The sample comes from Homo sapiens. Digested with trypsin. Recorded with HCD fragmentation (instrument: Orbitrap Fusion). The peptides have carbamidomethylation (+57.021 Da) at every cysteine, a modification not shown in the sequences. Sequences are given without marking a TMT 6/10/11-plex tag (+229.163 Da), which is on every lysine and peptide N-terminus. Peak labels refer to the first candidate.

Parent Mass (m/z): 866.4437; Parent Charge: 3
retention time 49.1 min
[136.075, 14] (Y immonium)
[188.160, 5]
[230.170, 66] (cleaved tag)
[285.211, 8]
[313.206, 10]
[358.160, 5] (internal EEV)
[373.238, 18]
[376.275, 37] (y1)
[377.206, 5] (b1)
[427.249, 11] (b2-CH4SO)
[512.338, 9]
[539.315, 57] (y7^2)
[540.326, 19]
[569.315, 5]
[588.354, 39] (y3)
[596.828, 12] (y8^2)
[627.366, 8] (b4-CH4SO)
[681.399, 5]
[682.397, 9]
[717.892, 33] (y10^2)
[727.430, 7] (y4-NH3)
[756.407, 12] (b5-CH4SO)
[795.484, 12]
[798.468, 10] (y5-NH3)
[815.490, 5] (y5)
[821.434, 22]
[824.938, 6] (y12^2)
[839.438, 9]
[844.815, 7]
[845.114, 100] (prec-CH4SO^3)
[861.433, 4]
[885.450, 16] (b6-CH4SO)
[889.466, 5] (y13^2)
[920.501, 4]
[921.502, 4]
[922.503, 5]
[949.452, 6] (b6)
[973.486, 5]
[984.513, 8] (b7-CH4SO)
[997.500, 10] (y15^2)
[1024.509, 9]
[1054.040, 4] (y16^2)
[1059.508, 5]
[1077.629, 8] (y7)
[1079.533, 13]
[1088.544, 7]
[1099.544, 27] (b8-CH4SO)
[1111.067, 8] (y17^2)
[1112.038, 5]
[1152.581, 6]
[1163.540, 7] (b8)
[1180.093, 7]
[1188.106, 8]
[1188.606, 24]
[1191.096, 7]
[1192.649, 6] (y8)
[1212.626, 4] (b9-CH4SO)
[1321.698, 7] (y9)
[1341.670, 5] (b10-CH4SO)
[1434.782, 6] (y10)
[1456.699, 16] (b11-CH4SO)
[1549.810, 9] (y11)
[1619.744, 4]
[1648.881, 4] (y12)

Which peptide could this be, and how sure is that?
M(ox)NLSEEVDLEDYVARPDK (near certain, 99%)

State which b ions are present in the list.
b1, b6 and b8.

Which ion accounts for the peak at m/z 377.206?
m/z 377.206 is identified as b1, representing the first residue (M), charge 1+.

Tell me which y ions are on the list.
y1, y3, y5, y7, y8, y9, y10, y11, y12, y13, y15, y16 and y17.

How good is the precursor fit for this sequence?
Calc. m/z 866.4438, error -0.1 ppm.